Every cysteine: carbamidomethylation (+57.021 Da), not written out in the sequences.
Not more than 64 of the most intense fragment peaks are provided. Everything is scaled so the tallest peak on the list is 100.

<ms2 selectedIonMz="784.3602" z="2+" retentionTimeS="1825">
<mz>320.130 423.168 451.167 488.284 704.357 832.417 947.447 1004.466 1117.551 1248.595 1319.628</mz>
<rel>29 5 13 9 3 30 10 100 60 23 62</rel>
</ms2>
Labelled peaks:
488.284: y4
704.357: y6 +TD
832.417: y8 +GA
947.447: y9 +D
1004.466: y10 +G
1117.551: y11 +I
1248.595: y12 +M
1319.628: y13 +A
320.130: b3 +TM[Oxidation]A
451.167: b4 +M
Possible sequences:
1. TM[Oxidation]AMIGDGATDLEAR | 99%
Modified residues: oxidation on M2
Molecular formula: C62H106N18O25S2
Calculated monoisotopic mass: 1566.7018 Da
Error: +2.6 ppm
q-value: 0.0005
Measured neutral mass: 1566.706 Da
Order not shown by the fragments: T1-M2, G8-A9, T10-D11, L12-R15

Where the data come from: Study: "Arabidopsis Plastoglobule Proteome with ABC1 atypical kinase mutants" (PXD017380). The sample originates from Arabidopsis thaliana. Conditions of this sample: strain: Col-0; time: 2.5 weeks growth; medium: soil, 16 hour photoperiod. Enzyme used for proteolysis: trypsin. Mass spectrometer used: Q Exactive.